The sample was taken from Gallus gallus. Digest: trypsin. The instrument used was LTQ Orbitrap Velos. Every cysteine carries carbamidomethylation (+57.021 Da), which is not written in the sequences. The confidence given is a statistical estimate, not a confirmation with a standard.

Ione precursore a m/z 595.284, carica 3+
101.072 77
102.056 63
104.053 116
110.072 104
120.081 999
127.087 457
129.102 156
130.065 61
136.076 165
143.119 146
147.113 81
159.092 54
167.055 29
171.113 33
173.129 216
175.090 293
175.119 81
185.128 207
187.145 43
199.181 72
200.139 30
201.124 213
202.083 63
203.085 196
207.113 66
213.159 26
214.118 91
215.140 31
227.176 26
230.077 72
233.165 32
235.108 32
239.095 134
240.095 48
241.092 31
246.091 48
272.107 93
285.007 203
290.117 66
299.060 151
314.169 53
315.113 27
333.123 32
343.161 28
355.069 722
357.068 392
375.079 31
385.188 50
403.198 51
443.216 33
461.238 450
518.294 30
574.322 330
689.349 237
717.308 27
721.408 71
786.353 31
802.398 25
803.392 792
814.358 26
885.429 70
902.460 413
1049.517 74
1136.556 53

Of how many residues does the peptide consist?
Residue count: 15.

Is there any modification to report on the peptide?
Yes, it carries a heavy SILAC label on R15.

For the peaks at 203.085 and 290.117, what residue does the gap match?
The distance between the peaks is 87.032, which fits the residue mass of serine (S), 87.032.

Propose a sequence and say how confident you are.
AMSIMNSFVNDIFER[Label:13C(6)15N(4)], firm

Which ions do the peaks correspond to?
{"185.128": "y1", "314.169": "y2", "461.238": "y3", "574.322": "y4", "689.349": "y5", "803.392": "y6", "902.460": "y7", "1136.556": "y9", "203.085": "b2", "290.117": "b3", "403.198": "b4", "885.429": "y7-17", "443.216": "y7-17(2+)", "272.107": "b3-18", "385.188": "b4-18", "717.308": "b7-18", "175.090": "a2", "173.129": "internal SI-28", "201.124": "internal SI", "202.083": "internal NS", "207.113": "internal SF-28", "214.118": "internal VN", "230.077": "internal ND", "235.108": "internal SF", "246.091": "internal MN", "315.113": "internal MNS-18", "333.123": "internal MNS", "343.161": "internal NDI", "102.056": "Imm-E", "104.053": "Imm-M", "120.081": "Imm-F"}

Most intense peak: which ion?
For m/z 120.081, the assignment is Imm-F: the immonium ion of phenylalanine.